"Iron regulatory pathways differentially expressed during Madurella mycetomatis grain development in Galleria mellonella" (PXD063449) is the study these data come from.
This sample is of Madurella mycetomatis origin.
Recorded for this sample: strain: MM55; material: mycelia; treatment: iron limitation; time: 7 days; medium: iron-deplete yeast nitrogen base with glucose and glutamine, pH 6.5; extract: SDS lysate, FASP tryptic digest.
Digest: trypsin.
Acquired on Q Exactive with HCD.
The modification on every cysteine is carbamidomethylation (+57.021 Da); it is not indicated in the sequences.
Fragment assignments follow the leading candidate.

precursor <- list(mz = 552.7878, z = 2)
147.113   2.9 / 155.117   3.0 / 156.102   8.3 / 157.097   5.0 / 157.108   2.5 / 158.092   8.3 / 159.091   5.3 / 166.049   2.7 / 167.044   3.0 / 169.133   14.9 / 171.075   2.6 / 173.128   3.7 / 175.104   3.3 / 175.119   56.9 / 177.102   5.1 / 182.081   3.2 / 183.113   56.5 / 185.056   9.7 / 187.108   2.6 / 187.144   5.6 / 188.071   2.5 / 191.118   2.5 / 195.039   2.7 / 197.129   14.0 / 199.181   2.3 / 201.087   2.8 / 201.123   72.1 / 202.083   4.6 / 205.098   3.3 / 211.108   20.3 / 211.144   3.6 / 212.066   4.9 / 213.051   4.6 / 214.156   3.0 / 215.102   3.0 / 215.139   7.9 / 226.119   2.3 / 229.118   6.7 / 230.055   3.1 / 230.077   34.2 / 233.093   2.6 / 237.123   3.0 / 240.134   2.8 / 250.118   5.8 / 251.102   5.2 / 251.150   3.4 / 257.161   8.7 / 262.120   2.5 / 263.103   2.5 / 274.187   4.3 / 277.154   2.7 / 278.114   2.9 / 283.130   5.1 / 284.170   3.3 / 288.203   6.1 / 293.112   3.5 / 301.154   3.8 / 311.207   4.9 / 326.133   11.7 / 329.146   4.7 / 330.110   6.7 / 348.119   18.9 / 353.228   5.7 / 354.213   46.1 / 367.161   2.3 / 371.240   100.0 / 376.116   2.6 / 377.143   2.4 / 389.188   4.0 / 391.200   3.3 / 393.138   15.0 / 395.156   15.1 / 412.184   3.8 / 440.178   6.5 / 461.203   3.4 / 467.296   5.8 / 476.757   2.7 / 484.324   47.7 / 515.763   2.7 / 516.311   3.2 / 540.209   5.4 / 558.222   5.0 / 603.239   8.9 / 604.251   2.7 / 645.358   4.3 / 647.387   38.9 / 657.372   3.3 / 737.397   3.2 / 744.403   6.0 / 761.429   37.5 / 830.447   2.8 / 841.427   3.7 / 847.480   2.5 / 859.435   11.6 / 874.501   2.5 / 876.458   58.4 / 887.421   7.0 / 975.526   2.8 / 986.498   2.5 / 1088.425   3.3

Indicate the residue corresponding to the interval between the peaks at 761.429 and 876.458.
Between the peaks lies a gap of 115.029, matching aspartate (D), for which the residue mass is 115.027.

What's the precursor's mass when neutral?
1103.561 Da, where the mass equals 2 times (m/z − 1.00728).

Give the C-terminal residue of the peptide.
R, arginine.

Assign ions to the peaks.
157.108 -> y1-H2O, 158.092 -> y1-NH3, 169.133 -> PV-CO internal, 175.119 -> y1, 187.108 -> VD-CO internal, 197.129 -> PV internal, 201.123 -> a2, 202.083 -> DN-CO internal, 211.108 -> b2-H2O, 211.144 -> LP internal, 215.102 -> VD internal, 229.118 -> b2, 230.077 -> DN internal, 250.118 -> NY-CO internal, 257.161 -> y2-NH3, 274.187 -> y2, 277.154 -> YL internal, 278.114 -> NY internal, 326.133 -> b3-H2O, 329.146 -> VDN internal, 353.228 -> y3-H2O, 354.213 -> y3-NH3, 371.240 -> y3, 391.200 -> NYL internal, 393.138 -> DNY internal, 440.178 -> b4-H2O, 467.296 -> y4-NH3, 484.324 -> y4, 603.239 -> b5-H2O, 647.387 -> y5, 744.403 -> y6-NH3, 761.429 -> y6, 859.435 -> y7-NH3, 876.458 -> y7, 975.526 -> y8

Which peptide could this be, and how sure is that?
EVDNYLPVR (confidence 0.99)